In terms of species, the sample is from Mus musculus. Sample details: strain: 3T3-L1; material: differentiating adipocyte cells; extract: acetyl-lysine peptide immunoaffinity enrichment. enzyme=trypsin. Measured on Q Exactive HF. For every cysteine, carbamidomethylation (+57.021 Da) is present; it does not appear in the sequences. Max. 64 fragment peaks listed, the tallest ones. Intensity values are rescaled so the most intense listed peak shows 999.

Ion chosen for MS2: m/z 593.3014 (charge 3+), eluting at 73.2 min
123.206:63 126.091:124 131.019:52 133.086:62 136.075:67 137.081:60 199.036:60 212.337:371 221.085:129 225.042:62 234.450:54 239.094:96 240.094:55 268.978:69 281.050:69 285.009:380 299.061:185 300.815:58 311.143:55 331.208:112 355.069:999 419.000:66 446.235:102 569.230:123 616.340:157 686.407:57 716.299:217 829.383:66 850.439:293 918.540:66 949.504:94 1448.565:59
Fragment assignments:
ion	m/z
Imm-K(ac)-NH3	126.091
y3	331.208
y4	446.235
b5	569.230
y5	616.340
b6	716.299
b7	829.383
y7	850.439
y8	949.504
Top candidate: THSDQFLVSFK(+42.01)DVGR
Confidence in the match: 99%
Runners-up: none found
Bond coverage: 7 of 14; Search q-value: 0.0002; Observed mass: 1776.882 Da